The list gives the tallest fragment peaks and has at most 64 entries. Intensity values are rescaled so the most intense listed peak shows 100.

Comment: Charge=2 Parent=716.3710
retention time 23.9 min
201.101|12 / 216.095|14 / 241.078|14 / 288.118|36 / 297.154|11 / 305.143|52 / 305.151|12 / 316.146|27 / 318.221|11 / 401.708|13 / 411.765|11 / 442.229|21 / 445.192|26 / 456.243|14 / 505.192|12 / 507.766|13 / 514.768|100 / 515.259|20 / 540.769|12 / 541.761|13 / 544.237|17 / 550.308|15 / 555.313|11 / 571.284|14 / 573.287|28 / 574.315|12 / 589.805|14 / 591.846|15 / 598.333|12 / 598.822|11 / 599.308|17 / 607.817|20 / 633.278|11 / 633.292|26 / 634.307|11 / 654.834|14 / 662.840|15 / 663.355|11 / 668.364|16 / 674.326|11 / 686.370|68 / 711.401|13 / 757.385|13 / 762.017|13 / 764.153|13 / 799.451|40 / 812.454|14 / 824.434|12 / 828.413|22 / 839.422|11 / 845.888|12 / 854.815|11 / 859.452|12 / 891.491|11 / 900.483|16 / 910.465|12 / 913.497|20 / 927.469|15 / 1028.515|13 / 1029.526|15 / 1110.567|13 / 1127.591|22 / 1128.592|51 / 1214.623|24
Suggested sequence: TVDEKILNDVSQA [secure]
Calculated monoisotopic mass: 1430.7253 Da
Matched intensity: 50%
Cleavages seen: 9 of 12
Protein: Peroxisomal carnitine O-octanoyltransferase (Crot, Q9DC50)
Location: 371-383
Taxon: Mus musculus
Measured neutral mass: 1430.727 Da
Residues the ladder does not order: T1-D3, Q12-A13
What each peak is: {"305.143": "y(3)", "633.278": "y(6)", "859.452": "y(8)", "316.146": "b(3)", "445.192": "b(4)", "573.287": "b(5)", "686.370": "b(6)", "799.451": "b(7)", "913.497": "b(8)", "1028.515": "b(9)", "514.768": "b(9)++", "1127.591": "b(10)", "1214.623": "b(11)", "607.817": "b(11)++", "288.118": "y(3)-NH3", "668.364": "b(6)-H2O", "1110.567": "b(10)-NH3", "599.308": "b(11)-NH3++", "662.840": "b(12)-H2O++", "442.229": "int LNDV", "456.243": "int ILND", "1029.526": "b(9) isotope"}

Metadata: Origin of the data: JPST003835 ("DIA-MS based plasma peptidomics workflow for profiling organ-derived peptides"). organism=Mus musculus. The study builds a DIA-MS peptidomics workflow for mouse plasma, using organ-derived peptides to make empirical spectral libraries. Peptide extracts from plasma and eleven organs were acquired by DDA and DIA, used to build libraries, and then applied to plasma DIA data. Sample details: material: kidney; extract: endogenous peptide extract. The peptides under study were measured in the absence of a protease digestion step. Instrument used: timsTOF HT.